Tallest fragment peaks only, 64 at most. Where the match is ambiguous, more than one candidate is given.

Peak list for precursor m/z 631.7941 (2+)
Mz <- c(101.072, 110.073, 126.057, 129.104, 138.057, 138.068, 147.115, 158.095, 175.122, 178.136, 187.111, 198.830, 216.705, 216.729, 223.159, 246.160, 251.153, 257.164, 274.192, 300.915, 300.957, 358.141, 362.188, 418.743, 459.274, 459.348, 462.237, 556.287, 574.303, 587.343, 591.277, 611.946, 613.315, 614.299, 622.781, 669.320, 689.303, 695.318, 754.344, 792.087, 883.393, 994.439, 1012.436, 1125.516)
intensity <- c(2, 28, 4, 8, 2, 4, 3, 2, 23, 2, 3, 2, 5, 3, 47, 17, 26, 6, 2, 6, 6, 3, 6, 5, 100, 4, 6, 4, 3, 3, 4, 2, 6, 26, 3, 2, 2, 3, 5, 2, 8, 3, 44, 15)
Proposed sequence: HIEEYESEAR (near certain)
Modifications: none
Monoisotopic mass: 1261.5575 Da
Bonds covered: 8 of 9
Termini: one end was not made by the enzyme
Residues the ladder does not order: S7-E8
Interpreted peaks:
y1 +R 175.12
y2 +A 246.16
y4 +SE 462.24
y5 +E 591.28
y6 +Y 754.34
y7 +E 883.39
y8 +E 1012.44
y9 +I 1125.52
b2 +HI 251.15
y1-NH3 158.10
y8-H2O 994.44
b3-H2O 362.19
a2 223.16
prec-H2O(2+) 622.78
imm. H 110.07

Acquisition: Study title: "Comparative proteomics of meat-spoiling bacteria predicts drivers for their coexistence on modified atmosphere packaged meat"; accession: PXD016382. Sample conditions: material: bacterial cells; medium: meat simulation medium; time: exponential growth phase. Cleavage enzyme: trypsin. How were the spectra acquired? On Q Exactive HF-X, using HCD.